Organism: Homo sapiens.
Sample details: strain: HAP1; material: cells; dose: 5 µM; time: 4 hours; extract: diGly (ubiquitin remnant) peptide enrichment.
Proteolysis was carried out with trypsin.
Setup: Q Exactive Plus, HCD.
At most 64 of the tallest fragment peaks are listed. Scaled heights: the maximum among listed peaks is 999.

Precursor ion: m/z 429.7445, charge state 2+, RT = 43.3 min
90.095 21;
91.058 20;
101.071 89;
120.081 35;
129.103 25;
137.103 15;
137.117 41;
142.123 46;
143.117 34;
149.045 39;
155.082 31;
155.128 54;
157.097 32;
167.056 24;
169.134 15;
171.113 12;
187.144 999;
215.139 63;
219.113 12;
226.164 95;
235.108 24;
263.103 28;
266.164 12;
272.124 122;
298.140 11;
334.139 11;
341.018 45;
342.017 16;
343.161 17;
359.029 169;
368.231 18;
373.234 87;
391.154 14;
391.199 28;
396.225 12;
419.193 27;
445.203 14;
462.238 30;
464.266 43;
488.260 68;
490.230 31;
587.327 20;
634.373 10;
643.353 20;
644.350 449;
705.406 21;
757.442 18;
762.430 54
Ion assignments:
155.128 → y1 +K[Label:13C(6)15N(2)]
226.164 → y2 +A
373.234 → y3 +F
488.260 → y4 +D
587.327 → y5 +V
644.350 → y6 +G
215.139 → b2 +TI
137.117 → y1-H2O
187.144 → a2
129.103 → internal GV-CO
143.117 → internal IG-CO
157.097 → internal GV
171.113 → internal IG
219.113 → internal FA
235.108 → internal DF-CO
263.103 → internal DF
272.124 → internal GVD
334.139 → internal DFA
419.193 → internal GVDF
120.081 → imm F
Assignment: TIGVDFAK[Label:13C(6)15N(2)]
Estimated probability: 0.99
Not ruled out: none in contention
Modified residues: a heavy SILAC label on K8
Formula: C33[13C]6H63N7[15N]2O12
Mass error: +0.7 ppm
Share of listed intensity explained: 72%
Bond coverage: 6 of 7
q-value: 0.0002
Protein's organism: Homo sapiens
Order taken from the database: T1-I2